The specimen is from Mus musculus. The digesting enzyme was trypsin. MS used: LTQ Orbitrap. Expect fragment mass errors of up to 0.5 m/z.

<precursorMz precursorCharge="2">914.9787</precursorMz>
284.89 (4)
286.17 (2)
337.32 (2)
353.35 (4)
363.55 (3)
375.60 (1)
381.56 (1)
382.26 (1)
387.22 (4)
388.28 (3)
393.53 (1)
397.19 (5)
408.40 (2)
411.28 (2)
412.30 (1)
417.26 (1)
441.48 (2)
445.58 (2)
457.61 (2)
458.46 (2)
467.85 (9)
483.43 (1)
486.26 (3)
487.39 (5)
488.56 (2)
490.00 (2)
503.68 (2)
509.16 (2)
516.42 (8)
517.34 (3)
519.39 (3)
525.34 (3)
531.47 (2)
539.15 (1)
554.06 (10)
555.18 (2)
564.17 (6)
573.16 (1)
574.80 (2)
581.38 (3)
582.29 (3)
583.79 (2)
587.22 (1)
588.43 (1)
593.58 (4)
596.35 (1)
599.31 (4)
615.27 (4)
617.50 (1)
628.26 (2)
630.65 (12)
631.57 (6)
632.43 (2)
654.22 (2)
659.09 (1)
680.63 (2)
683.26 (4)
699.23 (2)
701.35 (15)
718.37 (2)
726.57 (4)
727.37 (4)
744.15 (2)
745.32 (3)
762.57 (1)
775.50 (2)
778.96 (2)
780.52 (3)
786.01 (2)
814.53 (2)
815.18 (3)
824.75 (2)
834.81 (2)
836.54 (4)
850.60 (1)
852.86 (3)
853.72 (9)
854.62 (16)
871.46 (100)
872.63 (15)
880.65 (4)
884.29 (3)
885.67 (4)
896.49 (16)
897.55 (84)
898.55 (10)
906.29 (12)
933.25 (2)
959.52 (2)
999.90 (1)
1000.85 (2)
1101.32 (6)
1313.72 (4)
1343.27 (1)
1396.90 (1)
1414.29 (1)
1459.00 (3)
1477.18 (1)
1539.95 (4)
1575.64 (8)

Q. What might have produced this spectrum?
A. {"SITIANQTNC[+57.0215]PLYVTK[+6.0201]": "secure, 99%"}

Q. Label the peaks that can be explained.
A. 353.35 [y3]; 486.26 [b5]; 516.42 [y4]; 517.34 [y4 isotope]; 726.57 [y6]; 815.18 [y14^2]; 871.46 [y15^2]; 906.29 [parent-H2O^2]; 1313.72 [b12]

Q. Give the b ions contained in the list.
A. b5 and b12.

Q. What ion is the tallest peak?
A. Identity of m/z 871.46: y15^2 - the last 15 residues (ITIANQTNCPLYVTK), charge 2+.

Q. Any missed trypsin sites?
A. No missed sites.